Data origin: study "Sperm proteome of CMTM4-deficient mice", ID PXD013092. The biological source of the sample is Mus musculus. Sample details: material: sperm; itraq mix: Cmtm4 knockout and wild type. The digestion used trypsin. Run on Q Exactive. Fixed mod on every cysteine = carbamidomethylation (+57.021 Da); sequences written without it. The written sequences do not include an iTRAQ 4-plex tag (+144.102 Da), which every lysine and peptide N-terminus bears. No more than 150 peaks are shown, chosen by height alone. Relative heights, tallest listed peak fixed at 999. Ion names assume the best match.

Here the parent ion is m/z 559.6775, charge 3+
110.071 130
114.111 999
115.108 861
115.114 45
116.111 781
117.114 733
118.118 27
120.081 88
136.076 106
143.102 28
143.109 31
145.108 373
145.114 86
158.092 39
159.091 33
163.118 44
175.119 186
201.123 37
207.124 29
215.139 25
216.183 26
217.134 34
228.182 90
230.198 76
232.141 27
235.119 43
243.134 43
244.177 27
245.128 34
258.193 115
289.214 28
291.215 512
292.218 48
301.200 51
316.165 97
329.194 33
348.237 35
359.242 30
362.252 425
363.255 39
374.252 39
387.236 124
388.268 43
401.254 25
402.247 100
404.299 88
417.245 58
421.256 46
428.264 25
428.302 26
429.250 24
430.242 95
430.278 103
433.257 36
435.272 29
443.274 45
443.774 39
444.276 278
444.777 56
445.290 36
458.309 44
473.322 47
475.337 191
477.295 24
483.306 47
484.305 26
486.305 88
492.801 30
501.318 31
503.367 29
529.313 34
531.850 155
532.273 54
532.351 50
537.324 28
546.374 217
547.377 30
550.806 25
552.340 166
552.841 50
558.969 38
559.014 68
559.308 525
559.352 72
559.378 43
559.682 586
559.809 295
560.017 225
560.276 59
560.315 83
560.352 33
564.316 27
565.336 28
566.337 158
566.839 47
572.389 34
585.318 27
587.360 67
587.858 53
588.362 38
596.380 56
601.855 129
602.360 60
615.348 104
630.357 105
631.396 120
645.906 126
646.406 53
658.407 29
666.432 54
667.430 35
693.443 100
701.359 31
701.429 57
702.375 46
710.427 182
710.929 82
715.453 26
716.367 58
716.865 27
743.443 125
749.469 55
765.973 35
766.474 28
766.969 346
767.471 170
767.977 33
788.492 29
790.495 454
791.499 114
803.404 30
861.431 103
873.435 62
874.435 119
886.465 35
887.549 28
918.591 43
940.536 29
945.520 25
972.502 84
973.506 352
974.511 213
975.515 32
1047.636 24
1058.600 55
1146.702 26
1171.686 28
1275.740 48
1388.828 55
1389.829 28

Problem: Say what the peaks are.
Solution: 291.215 -> y1 +K, 362.252 -> y2 +A, 475.337 -> y3 +I, 546.374 -> y4 +A, 693.443 -> y5 +F, 790.495 -> y6 +P, 531.850 -> y7 2+ +K, 645.906 -> y9 2+ +VE, 710.427 -> y10 2+ +E, 258.193 -> b1 +I, 387.236 -> b2 +E, 486.305 -> b3 +V, 615.348 -> b4 +E, 887.549 -> b5 +K, 444.276 -> b5 2+, 492.801 -> b6 2+ +P, 566.337 -> b7 2+ +F, 601.855 -> b8 2+ +A, 587.360 -> y8-H2O 2+, 435.272 -> b5-H2O 2+, 230.198 -> a1, 359.242 -> a2, 458.309 -> a3, 559.682 -> prec 3+, 217.134 -> internal-PF-CO, 245.128 -> internal-PF, 316.165 -> internal-PFA, 374.252 -> internal-EK-CO, 402.247 -> internal-EK, 429.250 -> internal-PFAI, 483.306 -> internal-VEK-H2O, 501.318 -> internal-VEK, 588.362 -> internal-KPFA, 630.357 -> internal-EVEK, 120.081 -> imm(F), 145.108 -> tag ion, 114.111 -> reporter ion, 115.108 -> reporter ion, 115.114 -> reporter ion, 116.111 -> reporter ion, 117.114 -> reporter ion, 118.118 -> reporter ion isotope, 292.218 -> y1 isotope, 363.255 -> y2 isotope, 444.777 -> b5 2+ isotope, 484.305 -> internal-VEK-H2O isotope, 532.351 -> y7 2+ isotope, 547.377 -> y4 isotope, 560.017 -> prec 3+ isotope, 560.352 -> prec 3+ 2nd isotope, 566.839 -> b7 2+ isotope, 587.858 -> y8-H2O 2+ isotope, 602.360 -> b8 2+ isotope, 646.406 -> y9 2+ isotope, 710.929 -> y10 2+ isotope, 791.499 -> y6 isotope

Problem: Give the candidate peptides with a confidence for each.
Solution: {"IEVEKPFAIAK": 0.90}